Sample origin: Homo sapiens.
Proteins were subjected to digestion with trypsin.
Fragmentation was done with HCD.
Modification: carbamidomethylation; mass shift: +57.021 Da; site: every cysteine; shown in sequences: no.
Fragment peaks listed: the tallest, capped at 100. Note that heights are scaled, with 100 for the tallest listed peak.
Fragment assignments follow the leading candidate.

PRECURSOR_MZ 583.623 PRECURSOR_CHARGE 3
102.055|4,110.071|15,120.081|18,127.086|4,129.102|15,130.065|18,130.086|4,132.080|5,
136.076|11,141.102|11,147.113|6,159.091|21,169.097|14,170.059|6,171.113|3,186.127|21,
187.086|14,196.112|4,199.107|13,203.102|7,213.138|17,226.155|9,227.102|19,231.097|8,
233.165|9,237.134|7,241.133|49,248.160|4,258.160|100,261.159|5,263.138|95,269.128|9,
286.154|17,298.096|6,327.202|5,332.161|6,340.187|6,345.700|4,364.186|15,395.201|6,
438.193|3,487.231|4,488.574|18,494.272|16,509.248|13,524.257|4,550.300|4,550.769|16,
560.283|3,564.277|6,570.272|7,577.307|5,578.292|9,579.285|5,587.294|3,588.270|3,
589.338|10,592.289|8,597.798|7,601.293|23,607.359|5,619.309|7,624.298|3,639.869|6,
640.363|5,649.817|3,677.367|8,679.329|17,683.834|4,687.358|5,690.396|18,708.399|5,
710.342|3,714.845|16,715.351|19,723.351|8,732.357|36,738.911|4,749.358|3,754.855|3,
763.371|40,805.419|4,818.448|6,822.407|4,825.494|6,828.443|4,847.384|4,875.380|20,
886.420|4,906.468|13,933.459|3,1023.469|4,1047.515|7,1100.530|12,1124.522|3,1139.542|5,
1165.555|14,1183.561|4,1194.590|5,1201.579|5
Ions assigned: y2 +PF 263.14, y3 +T 364.19, y5 +PK 589.34, y6 +C 749.36, y7 +H 886.42, y8 +H 1023.47, y9 +T 1124.52, y10 2+ +I 619.31, y11 2+ +E 683.83, y12 2+ +P 732.36, y12 3+ 488.57, b2 +WV 286.15, y12-H2O 2+ 723.35, a2 258.16, internal-PKT 327.20, internal-PEI 340.19, internal-CPKT 487.23, internal-PEITH 578.29, internal-PEITHH 715.35, imm. E 102.06, imm. H 110.07, imm. F 120.08, imm. W 159.09
Proposed sequence: WVPEITHHCPKTPF
Confidence: 0.99
Also possible: n/a
PTMs: only the fixed ones; Elemental formula: C82H117N21O20S; Monoisotopic mass: 1747.8504 Da; Explained intensity: 38%; Cleavages seen: 10 of 13; Protein: Cell division control protein 42 homolog (CDC42, P60953); Location: 97-110; Organism: Homo sapiens; Observed mass: 1747.847 Da; Order not fixed by the main ion series: W1-V2, P10-K11, P13-F14